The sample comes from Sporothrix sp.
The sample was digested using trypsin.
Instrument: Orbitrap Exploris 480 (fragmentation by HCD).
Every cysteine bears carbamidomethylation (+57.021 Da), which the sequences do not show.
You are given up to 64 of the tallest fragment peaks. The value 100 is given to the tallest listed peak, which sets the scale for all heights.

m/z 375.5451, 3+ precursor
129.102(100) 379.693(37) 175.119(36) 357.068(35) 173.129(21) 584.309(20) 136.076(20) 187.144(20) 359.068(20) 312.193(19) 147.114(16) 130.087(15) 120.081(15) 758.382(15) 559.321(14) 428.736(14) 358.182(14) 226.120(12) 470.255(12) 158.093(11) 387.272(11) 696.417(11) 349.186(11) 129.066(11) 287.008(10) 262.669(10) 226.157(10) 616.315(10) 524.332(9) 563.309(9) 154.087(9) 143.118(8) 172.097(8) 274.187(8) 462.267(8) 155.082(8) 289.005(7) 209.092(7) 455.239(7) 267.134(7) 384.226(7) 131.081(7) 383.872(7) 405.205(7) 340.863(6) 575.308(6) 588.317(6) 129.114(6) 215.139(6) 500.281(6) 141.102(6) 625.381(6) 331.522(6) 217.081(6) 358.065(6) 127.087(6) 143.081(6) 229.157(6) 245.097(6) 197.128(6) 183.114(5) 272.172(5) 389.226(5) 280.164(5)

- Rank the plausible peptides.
  DKNAATHLVR (confidence 0.98)

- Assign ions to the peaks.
  175.119,y1+
226.120,b2-H2O+
158.093,y1-NH3+
387.272,y3+
696.417,y6+
262.669,y4++
524.332,y4+
274.187,y2+
384.226,y7++
129.114,immonium R
625.381,y5+

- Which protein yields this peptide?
  [Pyruvate dehydrogenase [acetyl-transferring]]-phosphatase 1, mitochondrial (PTC5, A0ABP0BDD6, Sporothrix eucalyptigena), residues 585 to 594; it is shared, with other genes numbering 1.